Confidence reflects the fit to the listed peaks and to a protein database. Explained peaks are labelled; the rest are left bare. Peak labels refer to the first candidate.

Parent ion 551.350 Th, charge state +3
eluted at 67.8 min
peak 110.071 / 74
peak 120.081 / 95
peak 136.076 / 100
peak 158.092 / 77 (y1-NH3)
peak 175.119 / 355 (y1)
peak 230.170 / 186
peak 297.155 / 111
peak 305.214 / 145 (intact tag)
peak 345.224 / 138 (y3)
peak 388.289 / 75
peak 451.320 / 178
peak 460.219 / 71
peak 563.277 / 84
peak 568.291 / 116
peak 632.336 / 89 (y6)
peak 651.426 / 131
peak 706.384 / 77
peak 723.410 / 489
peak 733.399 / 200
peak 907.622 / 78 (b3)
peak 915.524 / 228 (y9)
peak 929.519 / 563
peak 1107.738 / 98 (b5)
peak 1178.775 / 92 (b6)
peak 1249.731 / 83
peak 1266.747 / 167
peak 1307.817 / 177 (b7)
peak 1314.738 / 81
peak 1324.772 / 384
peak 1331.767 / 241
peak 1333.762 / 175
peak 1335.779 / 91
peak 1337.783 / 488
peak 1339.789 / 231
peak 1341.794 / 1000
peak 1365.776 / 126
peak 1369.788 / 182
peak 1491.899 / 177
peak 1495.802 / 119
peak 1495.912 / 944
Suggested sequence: (+304.21)-K(+304.21)GLLSAEVAR
Assignment confidence: 99%
Mods: a TMTpro tag on the N-terminus and a TMTpro tag on K1 | Molecular formula: C61[13C]14H132N16[15N]4O20 | Share of listed intensity explained: 17% | Bond coverage: 7 of 9 | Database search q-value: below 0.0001 | Protein: Plectin (Plec, Q9QXS1) | Residues: 3856-3865 | Neutral mass: 1651.028 Da

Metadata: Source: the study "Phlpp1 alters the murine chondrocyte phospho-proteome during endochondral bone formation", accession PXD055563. Sampled organism(s): Mus musculus. For digestion, trypsin was used. Instrument used: Orbitrap Fusion Lumos.